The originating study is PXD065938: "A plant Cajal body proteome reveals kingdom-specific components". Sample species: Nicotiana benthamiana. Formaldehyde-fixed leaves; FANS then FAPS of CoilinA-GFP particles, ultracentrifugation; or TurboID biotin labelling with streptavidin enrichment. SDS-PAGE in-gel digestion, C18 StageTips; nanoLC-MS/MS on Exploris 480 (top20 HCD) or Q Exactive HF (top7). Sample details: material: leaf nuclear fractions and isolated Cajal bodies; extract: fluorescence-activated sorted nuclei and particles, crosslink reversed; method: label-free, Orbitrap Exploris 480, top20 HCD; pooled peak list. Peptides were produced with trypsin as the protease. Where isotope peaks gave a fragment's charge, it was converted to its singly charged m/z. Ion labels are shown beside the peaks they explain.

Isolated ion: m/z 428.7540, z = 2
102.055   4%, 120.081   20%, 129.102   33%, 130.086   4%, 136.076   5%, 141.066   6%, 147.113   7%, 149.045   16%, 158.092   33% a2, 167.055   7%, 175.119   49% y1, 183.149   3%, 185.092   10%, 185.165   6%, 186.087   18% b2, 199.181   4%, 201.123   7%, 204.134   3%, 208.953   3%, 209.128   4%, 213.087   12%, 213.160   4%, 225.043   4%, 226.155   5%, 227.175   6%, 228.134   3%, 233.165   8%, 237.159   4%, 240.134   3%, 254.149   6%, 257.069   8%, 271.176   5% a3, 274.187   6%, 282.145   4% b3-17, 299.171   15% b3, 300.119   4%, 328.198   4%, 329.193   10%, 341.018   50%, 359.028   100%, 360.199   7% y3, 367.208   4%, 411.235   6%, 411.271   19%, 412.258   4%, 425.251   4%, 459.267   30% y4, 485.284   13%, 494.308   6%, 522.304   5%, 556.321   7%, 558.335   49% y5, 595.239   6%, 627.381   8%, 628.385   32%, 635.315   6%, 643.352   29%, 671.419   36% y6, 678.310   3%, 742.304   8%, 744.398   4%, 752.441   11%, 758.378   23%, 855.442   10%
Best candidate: NALVVQGR (confidence 98%)
Modified residues: none
Molecular formula: C36H65N13O11
Calculated monoisotopic mass: 855.4926 Da
Cleavage: one end was not made by the enzyme